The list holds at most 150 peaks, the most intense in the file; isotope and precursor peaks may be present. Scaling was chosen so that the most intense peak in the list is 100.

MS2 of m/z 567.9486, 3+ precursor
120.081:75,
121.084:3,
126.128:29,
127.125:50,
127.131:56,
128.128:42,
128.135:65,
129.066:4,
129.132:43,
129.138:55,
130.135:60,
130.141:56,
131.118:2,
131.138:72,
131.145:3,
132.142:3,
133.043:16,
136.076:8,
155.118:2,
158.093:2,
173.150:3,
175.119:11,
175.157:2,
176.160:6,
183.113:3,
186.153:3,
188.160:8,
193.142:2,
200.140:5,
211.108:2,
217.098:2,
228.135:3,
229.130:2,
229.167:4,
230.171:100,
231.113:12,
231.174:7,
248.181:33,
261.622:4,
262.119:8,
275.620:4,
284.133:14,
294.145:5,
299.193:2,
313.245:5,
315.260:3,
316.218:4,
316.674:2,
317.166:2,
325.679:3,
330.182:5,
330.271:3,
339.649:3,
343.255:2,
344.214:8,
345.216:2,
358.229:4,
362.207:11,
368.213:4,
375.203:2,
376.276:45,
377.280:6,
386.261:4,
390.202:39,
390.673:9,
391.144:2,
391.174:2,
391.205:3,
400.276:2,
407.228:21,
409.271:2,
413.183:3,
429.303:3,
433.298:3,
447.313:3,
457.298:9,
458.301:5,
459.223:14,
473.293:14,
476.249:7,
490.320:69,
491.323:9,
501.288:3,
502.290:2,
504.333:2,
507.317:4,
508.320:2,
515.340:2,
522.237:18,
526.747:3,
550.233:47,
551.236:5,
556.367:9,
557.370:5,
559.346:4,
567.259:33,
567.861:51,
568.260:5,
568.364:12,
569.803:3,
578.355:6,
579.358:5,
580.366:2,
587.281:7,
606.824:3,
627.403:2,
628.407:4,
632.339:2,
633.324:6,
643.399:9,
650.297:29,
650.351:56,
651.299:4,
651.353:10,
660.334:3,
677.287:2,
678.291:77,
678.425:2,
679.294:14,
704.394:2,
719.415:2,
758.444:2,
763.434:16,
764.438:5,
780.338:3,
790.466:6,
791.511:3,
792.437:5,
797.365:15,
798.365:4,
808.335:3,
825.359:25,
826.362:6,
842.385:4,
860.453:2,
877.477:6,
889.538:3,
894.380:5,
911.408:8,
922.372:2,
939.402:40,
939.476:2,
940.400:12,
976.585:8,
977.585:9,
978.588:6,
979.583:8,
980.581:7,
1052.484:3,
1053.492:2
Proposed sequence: (tmt)-C(cam)C(cam)QFNLC(cam)NK(tmt) (0.99)
Modified residues: a TMT 6/10/11-plex tag on the N-terminus, carbamidomethylation on C1, carbamidomethylation on C2, carbamidomethylation on C7 and a TMT 6/10/11-plex tag on K9 | Theoretical neutral mass: 1700.8202 Da | Error: +2.2 ppm | Intensity explained: 72% | Observed mass: 1700.824 Da
Marked peaks: 376.276 y1, 490.320 y2, 650.351 y3, 325.679 y3^2, 763.434 y4, 877.477 y5, 390.202 b1, 550.233 b2, 678.291 b3, 825.359 b4, 939.402 b5, 1052.484 b6, 473.293 y2-NH3, 632.339 y3-H2O, 633.324 y3-NH3, 317.166 y3-NH3^2, 860.453 y5-NH3, 808.335 b4-NH3, 922.372 b5-NH3, 362.207 a1, 522.237 a2, 650.297 a3, 797.365 a4, 911.408 a5, 200.140 internal NL-CO, 228.135 internal NL, 262.119 internal FN, 375.203 internal FNL, 120.081 Imm-F, 133.043 Imm-C(cam), 230.171 intact tag, 126.128 reporter ion, 127.125 reporter ion, 127.131 reporter ion, 128.128 reporter ion, 128.135 reporter ion, 129.132 reporter ion, 129.138 reporter ion, 130.135 reporter ion, 130.141 reporter ion, 131.138 reporter ion, 131.145 reporter ion, 121.084 Imm-F M+1, 132.142 reporter ion M+1, 231.174 intact tag M+1, 377.280 y1 M+1, 491.323 y2 M+1, 551.236 b2 M+1, 651.299 a3 M+1, 651.353 y3 M+1, 679.294 b3 M+1, 764.438 y4 M+1, 798.365 a4 M+1, 826.362 b4 M+1, 940.400 b5 M+1, 1053.492 b6 M+1
Apparently also in the isolation window: (tmt)-LTAQFVAR (2+), giving 175.119 y1, 515.340 b3, 643.399 b4, 790.466 b5, 792.437 y7, 889.538 b6

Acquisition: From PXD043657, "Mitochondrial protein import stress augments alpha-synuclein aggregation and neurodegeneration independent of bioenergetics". Organism(s): Mus musculus. The sample: material: spinal cord, Triton X-100 insoluble fraction; extract: 0.5% Triton X-100 insoluble fraction. Digestion was done with trypsin. The instrument in this experiment was Orbitrap Fusion Lumos.